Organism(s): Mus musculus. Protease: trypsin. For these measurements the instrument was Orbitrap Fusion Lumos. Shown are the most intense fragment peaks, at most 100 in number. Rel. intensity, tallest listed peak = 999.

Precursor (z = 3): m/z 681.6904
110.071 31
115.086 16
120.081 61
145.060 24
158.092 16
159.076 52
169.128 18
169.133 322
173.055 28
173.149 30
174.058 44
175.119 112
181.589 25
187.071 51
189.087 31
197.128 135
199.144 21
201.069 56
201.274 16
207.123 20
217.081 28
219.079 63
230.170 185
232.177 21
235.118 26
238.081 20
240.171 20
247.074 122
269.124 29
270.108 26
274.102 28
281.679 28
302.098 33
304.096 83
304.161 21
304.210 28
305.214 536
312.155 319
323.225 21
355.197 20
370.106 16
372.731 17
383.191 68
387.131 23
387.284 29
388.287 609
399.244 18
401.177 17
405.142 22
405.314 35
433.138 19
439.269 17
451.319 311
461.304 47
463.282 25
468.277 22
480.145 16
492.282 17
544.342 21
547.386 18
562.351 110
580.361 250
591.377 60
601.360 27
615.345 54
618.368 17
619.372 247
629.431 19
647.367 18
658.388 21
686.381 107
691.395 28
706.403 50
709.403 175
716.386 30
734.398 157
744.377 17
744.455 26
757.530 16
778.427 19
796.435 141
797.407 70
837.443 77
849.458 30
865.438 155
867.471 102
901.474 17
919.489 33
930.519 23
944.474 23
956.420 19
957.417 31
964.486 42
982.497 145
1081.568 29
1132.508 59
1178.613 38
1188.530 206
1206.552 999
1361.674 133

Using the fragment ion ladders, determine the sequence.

For the precursor at m/z 681.6904 in charge state 3+, the neutral mass is 2042.049 Da.

For the y series, read from the C-terminus and start from water plus a proton (19.018):
y1 451.319: +432.301 = K(+304.21)
y2 580.361: +129.042 = E
y3 709.403: +129.042 = E
y4 796.435: +87.032 = S
y5 867.471: +71.036 = A
y6 982.497: +115.026 = D
y7 1081.568: +99.071 = V
y8 1178.613: +97.045 = P
Delta (MH+ - last y): 864.44 = a gap of unknown composition

Series: b; read from: N-terminus; start: a proton (1.007):
b2 247.074: +246.067 = possibly D + M
b3 304.096: +57.022 = G
b4 433.138: +129.042 = E
b5 865.438: +432.300 = K(+304.21)

Combined: <246.067>GEK(tmtpro)PVDASEEK(tmtpro). These steps give only the mass of each gap.

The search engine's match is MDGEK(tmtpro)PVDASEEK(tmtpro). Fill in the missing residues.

- MD: calculated 246.067, observed 246.067
Total: 2042.049 Da calculated, 2042.049 Da from the precursor.

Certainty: firm, 99%
Peaks accounted for:
- 305.214: cleaved tag
- 312.155: internal PVD
- 451.319: y1
- 580.361: y2
- 619.372: internal GEK(tmtpro)
- 709.403: y3
- 734.398: internal DGEK(tmtpro)
- 865.438: b5
- 982.497: y6
- 796.435: y4
- 247.074: b2
- 562.351: y2-H2O
- 867.471: y5
- 304.096: b3
- 837.443: a5
- 383.191: internal PVDA
- 219.079: a2
- 964.486: y6-H2O
- 1178.613: y8
- 302.098: internal DGE
- 849.458: y5-H2O
- 1081.568: y7
- 274.102: internal DAS
- 281.679: y2-H2O^2
- 691.395: y3-H2O
- 601.360: internal GEK(tmtpro)-H2O
- 744.455: internal K(tmtpro)PVD
- 944.474: b6-H2O
- 405.142: a4
- 433.138: b4
- 778.427: y4-H2O
- 629.431: internal K(tmtpro)PV